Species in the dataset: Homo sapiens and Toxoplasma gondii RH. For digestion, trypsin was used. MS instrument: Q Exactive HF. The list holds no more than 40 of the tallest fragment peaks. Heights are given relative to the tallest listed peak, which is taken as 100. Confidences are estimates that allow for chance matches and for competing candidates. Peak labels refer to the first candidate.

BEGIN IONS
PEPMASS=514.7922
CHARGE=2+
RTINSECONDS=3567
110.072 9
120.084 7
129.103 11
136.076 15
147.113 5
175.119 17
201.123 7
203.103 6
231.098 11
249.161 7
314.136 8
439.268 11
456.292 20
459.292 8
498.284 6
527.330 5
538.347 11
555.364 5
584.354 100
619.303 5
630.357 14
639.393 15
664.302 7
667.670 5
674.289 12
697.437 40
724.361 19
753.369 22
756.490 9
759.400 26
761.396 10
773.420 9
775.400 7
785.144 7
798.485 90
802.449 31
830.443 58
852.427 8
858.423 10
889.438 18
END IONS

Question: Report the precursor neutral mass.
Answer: 1027.570 Da, obtained as 2 × (m/z − 1.00728).

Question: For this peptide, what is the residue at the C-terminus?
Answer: R (arginine).

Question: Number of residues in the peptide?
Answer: Length: 10 residues.

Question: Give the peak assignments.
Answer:
175.119 → y1
456.292 → y4
527.330 → y5
584.354 → y6
697.437 → y7
798.485 → y8
231.098 → b2
439.268 → y4-NH3
314.136 → b3-H2O
203.103 → a2

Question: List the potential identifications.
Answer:
* TETLGAPALR (confidence 99%)

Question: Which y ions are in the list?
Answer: y1, y4, y5, y6, y7 and y8.

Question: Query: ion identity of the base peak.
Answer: The ion at m/z 584.354 is y6, corresponding to the last 6 residues (GAPALR), charge 1+.

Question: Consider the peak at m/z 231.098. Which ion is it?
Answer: m/z 231.098, ion b2, the first 2 residues (TE), charge 1+.